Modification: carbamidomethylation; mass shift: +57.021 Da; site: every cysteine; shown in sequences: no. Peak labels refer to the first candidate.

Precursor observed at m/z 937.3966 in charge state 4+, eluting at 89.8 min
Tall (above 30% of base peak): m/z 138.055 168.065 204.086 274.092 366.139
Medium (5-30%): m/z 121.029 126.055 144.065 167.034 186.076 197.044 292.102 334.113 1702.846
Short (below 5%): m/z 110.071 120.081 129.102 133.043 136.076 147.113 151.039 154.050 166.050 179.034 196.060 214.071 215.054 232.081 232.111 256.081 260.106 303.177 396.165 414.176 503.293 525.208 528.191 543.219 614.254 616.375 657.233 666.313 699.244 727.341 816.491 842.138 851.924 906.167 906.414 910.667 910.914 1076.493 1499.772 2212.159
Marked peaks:
303.177: y2
503.293: y4
616.375: y5
816.491: y7
260.106: b2
133.043: a1
232.111: a2
138.055: ox HexNAc fragment
144.065: ox HexNAc fragment
168.065: ox HexNAc-2H2O
186.076: ox HexNAc-H2O
204.086: ox HexNAc
274.092: ox NeuAc-H2O
292.102: ox NeuAc
366.139: ox HexHexNAc
528.191: ox Hex2HexNAc
657.233: ox HexHexNAcNeuAc
851.924: Y1^2+
1499.772: Y0
1702.846: Y1
120.081: imm. F
136.076: imm. Y
Peptide matches:
- CVYN(HexNAc5Hex4NeuAc2)FSILTVQR with an M+1 precursor (0.90)
Modifications: an N-glycan of composition HexNAc5Hex4NeuAc2 on N4
Explained intensity: 77%
Bond coverage: 5 of 11
Protein match: Lipocalin/cytosolic fatty-acid binding domain-containing protein (LOC100050100, A0A9L0RPN5)
Protein positions: 90-101
Organism: Equus caballus

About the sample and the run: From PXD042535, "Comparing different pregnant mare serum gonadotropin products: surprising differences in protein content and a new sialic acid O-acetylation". organism=Equus caballus. Recorded for this sample: material: pregnant mare serum gonadotropin product; product: company B. Protease for the digest: trypsin. The instrument in this experiment was Q Exactive.